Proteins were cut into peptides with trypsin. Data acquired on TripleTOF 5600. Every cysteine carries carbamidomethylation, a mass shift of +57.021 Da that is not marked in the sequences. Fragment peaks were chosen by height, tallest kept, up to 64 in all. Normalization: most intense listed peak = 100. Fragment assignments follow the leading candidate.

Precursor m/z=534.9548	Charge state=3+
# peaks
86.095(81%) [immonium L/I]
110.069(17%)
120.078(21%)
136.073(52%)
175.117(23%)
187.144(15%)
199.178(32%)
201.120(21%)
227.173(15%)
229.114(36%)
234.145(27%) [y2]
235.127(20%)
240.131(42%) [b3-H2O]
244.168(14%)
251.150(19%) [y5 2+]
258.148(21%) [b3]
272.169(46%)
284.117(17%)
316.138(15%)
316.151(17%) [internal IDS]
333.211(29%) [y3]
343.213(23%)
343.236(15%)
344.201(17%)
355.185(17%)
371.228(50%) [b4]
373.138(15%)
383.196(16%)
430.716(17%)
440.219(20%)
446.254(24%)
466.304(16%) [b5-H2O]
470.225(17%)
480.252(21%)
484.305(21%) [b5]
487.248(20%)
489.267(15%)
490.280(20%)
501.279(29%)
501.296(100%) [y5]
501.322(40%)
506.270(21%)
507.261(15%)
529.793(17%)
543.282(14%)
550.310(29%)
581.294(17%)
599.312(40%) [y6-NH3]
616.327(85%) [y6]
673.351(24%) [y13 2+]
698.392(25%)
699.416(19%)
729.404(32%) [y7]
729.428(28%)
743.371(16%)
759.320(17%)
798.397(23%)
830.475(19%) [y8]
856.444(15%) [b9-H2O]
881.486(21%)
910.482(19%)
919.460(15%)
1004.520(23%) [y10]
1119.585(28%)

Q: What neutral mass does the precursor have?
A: Taking the proton mass 1.00728 off the m/z and then multiplying by 3 gives 1601.843 Da.

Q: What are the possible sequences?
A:
* GSLLIDSSTIDPAVSK [confident]

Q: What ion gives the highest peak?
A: m/z 501.296 is due to y5, that is, the last 5 residues (PAVSK), charge 1+.

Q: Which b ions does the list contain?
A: b3, b4 and b5.

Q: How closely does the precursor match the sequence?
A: The calculated value is m/z 534.9577, and the resulting error is -5.4 ppm.